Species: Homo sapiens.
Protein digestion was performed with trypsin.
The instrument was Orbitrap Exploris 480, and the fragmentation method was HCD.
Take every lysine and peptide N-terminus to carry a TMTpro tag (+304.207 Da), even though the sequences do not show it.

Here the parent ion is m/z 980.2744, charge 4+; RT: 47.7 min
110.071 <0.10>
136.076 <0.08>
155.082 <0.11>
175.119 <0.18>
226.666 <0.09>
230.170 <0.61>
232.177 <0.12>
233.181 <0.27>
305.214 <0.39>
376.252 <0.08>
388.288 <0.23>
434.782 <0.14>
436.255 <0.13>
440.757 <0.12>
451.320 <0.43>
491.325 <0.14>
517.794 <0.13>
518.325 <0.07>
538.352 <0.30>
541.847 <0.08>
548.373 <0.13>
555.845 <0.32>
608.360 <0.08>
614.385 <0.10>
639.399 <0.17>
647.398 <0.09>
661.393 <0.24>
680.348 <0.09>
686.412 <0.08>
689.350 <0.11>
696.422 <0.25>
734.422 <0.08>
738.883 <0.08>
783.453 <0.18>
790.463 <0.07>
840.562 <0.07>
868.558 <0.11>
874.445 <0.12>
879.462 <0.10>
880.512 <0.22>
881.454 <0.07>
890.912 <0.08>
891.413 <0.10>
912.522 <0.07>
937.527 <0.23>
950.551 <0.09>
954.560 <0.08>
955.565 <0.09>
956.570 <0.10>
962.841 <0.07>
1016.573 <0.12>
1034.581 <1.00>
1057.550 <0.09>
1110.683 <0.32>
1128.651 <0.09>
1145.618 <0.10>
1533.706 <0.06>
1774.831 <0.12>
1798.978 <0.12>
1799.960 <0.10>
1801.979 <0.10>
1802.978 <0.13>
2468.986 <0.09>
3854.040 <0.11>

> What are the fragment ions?
y1 +K = 451.32, y2 +S = 538.35, y3 +T = 639.40, y4 +G = 696.42, y5 +S = 783.45, y6 +P = 880.51, y6^2+ = 440.76, y7 +G = 937.53, y8 +P = 1034.58, y8^2+ = 517.79, y12^2+ = 912.52, b1 +M = 436.26, b2 +K = 868.56, b2^2+ = 434.78, b3^2+ +L = 491.33, b4 +E = 1110.68, b4^2+ = 555.85, b6^2+ +PN = 661.39, y8-18 = 1016.57, y9-18 = 1145.62, a2 = 840.56, int PG = 155.08, int KDLE = 790.46, cleaved tag = 305.21

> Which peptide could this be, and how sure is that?
MKLEPNLGEDDEDKDLEPGPSGTSK, 0.99

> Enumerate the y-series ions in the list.
y1, y2, y3, y4, y5, y6, y7, y8 and y12.